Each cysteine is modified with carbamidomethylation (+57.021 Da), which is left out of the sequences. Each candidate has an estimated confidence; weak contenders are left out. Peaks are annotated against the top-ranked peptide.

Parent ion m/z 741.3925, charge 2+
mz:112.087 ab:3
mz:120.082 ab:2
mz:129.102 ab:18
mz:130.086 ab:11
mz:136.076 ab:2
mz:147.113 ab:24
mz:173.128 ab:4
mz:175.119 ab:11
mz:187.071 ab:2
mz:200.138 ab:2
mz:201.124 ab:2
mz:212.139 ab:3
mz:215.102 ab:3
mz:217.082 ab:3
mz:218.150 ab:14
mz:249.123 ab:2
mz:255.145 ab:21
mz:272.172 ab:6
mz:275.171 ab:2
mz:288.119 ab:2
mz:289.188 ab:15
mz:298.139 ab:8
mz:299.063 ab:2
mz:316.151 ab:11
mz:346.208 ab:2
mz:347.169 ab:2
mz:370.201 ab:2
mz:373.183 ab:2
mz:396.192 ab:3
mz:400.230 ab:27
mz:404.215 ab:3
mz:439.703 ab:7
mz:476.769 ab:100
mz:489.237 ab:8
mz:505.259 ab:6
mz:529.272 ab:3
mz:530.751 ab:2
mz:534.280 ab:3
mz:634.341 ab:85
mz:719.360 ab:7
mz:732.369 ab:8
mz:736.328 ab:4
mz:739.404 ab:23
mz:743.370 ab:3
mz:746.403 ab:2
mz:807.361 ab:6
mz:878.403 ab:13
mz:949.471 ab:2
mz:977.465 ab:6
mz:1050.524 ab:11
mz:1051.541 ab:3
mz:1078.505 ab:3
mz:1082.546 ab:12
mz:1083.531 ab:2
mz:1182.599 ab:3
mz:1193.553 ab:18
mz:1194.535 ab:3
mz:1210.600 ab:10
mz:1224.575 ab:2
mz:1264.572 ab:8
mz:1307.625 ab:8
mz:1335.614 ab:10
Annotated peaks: 112.087 imm(R-NH3), 173.128 internal-TV-CO, 175.119 y1, 187.071 internal-EG, 201.124 internal-TV, 215.102 b2, 217.082 internal-DT, 255.145 y2-NH3, 272.172 y2, 298.139 b3-H2O, 316.151 b3, 400.230 y4, 476.769 y9^2+, 529.272 y5, 534.280 y10^2+, 634.341 y12^2+, 739.404 y7, 743.370 b7, 1050.524 y10-NH3, 1082.546 b10, 1210.600 b12
Sequence: VDTVDGRPLEGAPR, almost certain
Molecular formula: C62H104N20O22
Precursor mass error: +4.7 ppm
Share of listed intensity explained: 59%
Backbone bonds with an ion: 9 of 13
Organism: Myxococcus xanthus
Measured neutral mass: 1480.770 Da
Order not fixed by the main ion series: V1-D2, G6-R7, P8-L9, G11-A12
Another precursor seems to contribute: TRDAYEAAVTDAAK, charge 2, m/z 741.36; its peaks: 147.113 y1, 218.150 y2, 289.188 y3, 373.183 b3, 404.215 y4, 505.259 y5, 736.328 b6, 746.403 y8, 807.361 b7, 878.403 b8, 977.465 b9, 1224.575 y12, 1264.572 b12, 1335.614 b13

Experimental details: The sample derives from Myxococcus xanthus DK 1622. The sample: strain: DK1622 derivative. The peptides come from proteins digested with trypsin. Spectra were acquired on Q Exactive.